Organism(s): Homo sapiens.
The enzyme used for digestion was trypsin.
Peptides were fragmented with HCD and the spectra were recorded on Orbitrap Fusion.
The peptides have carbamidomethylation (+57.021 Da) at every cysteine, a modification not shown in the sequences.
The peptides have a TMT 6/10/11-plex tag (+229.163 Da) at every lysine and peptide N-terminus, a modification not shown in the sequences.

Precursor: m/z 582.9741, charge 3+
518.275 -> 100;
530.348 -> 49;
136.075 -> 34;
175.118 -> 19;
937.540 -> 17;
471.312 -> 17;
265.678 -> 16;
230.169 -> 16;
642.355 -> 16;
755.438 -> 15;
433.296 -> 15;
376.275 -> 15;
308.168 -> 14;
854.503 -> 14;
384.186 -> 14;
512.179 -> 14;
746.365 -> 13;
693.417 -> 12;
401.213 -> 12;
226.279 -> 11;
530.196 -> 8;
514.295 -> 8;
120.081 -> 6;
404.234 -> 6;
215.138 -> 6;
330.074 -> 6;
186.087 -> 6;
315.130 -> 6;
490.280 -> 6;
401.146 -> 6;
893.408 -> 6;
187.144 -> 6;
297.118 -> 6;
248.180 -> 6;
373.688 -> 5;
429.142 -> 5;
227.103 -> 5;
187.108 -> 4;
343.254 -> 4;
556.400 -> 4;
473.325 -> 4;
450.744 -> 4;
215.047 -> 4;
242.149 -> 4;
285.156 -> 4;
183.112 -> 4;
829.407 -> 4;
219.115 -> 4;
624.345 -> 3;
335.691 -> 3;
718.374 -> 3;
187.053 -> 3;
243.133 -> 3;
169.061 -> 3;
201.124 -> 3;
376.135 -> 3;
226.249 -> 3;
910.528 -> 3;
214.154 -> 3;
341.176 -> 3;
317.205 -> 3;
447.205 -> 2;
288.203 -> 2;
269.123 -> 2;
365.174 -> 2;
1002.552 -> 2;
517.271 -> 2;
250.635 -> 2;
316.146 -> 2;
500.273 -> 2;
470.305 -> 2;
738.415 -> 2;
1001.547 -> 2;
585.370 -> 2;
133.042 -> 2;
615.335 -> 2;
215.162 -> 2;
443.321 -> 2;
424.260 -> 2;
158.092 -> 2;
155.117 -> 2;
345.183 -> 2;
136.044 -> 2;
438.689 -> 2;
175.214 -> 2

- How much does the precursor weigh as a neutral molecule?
  It is 1745.900 Da, since (m/z − 1.00728) × 3 gives that value.

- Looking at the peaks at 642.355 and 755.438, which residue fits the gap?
  They sit 113.083 apart, and that matches leucine or isoleucine (L/I) (residue mass 113.084).

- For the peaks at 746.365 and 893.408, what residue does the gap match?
  The residue matching the gap of 147.043 is methionine (M) with oxidation, residue mass 147.035.

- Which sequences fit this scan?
  SSNPMM(ox)VLQLPER, 99%

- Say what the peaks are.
  y_1-NH3 at 158.092; y_1 at 175.118; intact tag at 230.169; b_1 at 317.205; internal PMM(ox) at 376.135; y_3-NH3 at 384.186; y_3 at 401.213; b_2 at 404.234; a_3 at 490.280; b_3-H2O at 500.273; y_4 at 514.295; b_3 at 518.275; b_4 at 615.335; y_5-H2O at 624.345; y_5 at 642.355; a_5 at 718.374; y_6-NH3 at 738.415; b_5 at 746.365; y_6 at 755.438; b_6-CH4SO at 829.407; y_7 at 854.503; b_6 at 893.408; y_8-CH4SO at 937.540; y_8 at 1001.547; y_8 13C at 1002.552

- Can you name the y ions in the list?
  y1, y3, y4, y5, y6, y7 and y8.